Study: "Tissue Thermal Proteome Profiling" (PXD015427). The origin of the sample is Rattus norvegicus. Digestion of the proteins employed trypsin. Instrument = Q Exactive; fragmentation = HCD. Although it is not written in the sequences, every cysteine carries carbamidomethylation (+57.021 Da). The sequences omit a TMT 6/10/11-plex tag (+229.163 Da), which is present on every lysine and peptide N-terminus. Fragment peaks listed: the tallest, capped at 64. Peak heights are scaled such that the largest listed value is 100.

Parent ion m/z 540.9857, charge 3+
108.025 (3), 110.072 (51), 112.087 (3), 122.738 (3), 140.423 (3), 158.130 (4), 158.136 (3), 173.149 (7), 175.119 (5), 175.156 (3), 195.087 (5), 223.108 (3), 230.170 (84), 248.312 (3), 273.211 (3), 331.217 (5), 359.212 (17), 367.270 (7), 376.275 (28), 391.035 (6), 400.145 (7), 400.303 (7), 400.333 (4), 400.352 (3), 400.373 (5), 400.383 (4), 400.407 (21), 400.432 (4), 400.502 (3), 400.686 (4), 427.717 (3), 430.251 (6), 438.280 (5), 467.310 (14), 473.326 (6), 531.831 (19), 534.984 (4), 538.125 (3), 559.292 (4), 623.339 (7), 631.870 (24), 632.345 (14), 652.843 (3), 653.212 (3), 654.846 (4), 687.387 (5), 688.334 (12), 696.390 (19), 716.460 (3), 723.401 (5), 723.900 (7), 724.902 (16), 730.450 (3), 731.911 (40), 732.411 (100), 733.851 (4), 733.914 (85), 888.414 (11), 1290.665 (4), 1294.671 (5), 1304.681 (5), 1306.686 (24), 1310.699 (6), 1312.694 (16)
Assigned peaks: y1 +K at 376.275, y2^2+ +K at 367.270, y4^2+ +AE at 467.310, y5^2+ +E at 531.831, y7^2+ +AE at 631.870, b1 +E at 359.212, b2 +A at 430.251, b3 +E at 559.292, b4 +E at 688.334, b6 +AE at 888.414, b7^2+ +K at 623.339, a1 at 331.217, prec-H2O^3+ at 534.984, cleaved tag at 230.170
What it could be: {"EAEEAEKK": 0.98}
Mods: only the fixed ones
Elemental formula: C62[13C]12H124N13[15N]3O23
Theoretical neutral mass: 1619.9339 Da
Mass error: +0.9 ppm
Cleavages seen: 6 of 7
Species: Rattus norvegicus
Stretches of unproven order: A5-E6